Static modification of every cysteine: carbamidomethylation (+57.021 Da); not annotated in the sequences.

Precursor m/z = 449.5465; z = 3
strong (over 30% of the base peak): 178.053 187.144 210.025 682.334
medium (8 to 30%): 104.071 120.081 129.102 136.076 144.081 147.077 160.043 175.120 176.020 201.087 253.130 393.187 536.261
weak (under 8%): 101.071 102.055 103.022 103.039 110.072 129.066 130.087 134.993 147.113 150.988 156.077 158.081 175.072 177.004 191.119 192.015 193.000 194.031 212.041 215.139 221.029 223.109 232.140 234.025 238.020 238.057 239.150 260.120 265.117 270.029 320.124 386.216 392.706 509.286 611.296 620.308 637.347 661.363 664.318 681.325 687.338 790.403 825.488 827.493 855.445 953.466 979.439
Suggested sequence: TLM(+15.99)EDYQSSKK selected as M+1
Probability correct: 45%
Also possible: KMQTIMEM(+15.99)YR [5%]
Matched peaks for the first candidate: 187.144 is a2 | 136.076 is imm. Y | 129.102 is y1-H2O | 215.139 is b2 | 147.113 is y1 | 101.071 is imm. Q | 102.055 is imm. E | 130.087 is y1-NH3

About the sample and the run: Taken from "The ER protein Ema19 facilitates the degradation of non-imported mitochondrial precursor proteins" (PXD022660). The study covers Chlamydomonas reinhardtii and Saccharomyces cerevisiae. Experimental condition: material: cell lysate; medium: full medium with 2% glucose; extract: GFP-Trap co-immunoprecipitation, on-bead tryptic digest. Protein digestion was performed with trypsin. Measured on Q Exactive HF. Fragment peaks have been charge-reduced to 1+ wherever their charge could be determined.